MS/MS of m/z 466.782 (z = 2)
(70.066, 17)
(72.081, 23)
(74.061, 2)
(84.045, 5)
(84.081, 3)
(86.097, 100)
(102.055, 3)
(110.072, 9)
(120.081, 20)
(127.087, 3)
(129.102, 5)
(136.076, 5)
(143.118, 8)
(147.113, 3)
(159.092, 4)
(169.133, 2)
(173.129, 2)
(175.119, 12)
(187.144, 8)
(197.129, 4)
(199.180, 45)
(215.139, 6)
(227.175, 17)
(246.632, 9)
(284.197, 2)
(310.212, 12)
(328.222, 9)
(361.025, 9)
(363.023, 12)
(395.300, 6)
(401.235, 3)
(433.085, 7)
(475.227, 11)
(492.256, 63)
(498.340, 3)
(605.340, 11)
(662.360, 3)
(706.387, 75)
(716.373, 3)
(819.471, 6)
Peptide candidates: {"LLTLPGYR": "98%"}
Modified residues: none
Monoisotopic mass: 931.5491 Da
Share of listed intensity explained: 75%
Bonds covered: 5 of 7
From protein: Phosphoenolpyruvate carboxylase (ppc, Q9HXV3)
Location: 520-527
Organism: Pseudomonas aeruginosa
Identified fragments: 175.119 y1 | 492.256 y4 | 246.632 y4^2 | 605.340 y5 | 706.387 y6 | 819.471 y7 | 227.175 b2 | 328.222 b3 | 475.227 y4-17 | 401.235 y7-18^2 | 310.212 b3-18 | 199.180 a2 | 187.144 LT-28 internal | 197.129 LT-18 internal | 215.139 LT internal | 70.066 immonium P | 74.061 immonium T | 86.097 immonium L/I | 136.076 immonium Y

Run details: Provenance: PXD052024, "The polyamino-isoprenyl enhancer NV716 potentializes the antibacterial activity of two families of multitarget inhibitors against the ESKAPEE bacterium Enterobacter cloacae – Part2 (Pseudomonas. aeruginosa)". The origin of the sample is Pseudomonas aeruginosa BWHPSA046. Recorded for this sample: strain: PAO1; material: total cell lysate; extract: streptavidin enrichment of desthiobiotin-clicked proteins. The digesting enzyme was trypsin. The data come from Q Exactive Plus. Fragment m/z values are singly charged equivalents where a charge could be assigned, and as recorded otherwise.